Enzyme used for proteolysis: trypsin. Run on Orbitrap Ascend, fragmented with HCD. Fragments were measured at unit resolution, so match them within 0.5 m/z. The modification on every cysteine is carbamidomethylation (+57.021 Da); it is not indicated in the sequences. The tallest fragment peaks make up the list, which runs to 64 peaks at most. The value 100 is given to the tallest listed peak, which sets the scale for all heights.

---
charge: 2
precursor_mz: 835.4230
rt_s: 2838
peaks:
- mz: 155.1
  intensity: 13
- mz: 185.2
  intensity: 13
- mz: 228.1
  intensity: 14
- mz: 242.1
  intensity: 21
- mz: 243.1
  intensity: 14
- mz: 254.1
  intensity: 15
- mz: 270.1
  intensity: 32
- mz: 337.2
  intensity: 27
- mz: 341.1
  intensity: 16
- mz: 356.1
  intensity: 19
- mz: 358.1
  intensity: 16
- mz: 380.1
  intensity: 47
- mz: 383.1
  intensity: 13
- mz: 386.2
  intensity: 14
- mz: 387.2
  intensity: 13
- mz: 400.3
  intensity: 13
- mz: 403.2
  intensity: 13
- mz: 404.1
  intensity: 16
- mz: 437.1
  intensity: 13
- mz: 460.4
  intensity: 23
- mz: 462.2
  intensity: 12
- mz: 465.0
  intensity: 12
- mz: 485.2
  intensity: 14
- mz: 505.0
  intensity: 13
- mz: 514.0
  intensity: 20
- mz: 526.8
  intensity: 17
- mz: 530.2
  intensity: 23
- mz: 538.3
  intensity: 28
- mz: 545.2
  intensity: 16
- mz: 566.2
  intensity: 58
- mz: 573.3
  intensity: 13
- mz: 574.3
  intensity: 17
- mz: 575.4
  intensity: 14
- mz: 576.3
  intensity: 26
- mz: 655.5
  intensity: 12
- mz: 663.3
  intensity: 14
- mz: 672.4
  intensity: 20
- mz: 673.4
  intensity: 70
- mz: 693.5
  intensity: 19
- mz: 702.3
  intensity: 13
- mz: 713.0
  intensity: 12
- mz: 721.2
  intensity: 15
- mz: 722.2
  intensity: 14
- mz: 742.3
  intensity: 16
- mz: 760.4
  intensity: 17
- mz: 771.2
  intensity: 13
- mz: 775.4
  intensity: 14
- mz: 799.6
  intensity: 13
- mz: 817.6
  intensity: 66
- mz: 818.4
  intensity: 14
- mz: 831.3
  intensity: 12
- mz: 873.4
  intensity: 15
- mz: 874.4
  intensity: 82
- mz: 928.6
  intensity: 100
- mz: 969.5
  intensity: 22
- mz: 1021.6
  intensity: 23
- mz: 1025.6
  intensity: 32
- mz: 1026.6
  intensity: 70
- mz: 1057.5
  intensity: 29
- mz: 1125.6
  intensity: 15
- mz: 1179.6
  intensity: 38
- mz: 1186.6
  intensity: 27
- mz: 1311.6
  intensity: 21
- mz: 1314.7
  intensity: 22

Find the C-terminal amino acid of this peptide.
R, that is, arginine.

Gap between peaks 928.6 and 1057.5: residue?
The step is 128.9; glutamate (E) has residue mass 129.0 and matches it.

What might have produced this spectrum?
INQQEEPGFEVITR(+10) 0.99

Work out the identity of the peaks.
185.2,y1+
831.3,y7+
928.6,y8+
465.0,y8++
1057.5,y9+
1186.6,y10+
1314.7,y11+
228.1,b2+
356.1,b3+
742.3,b6+
1025.6,b9-H2O+

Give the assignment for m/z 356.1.
Peak at m/z 356.1, assigned b3+: the first 3 residues (INQ), charge 1+.

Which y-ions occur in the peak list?
y1, y7, y8, y9, y10 and y11.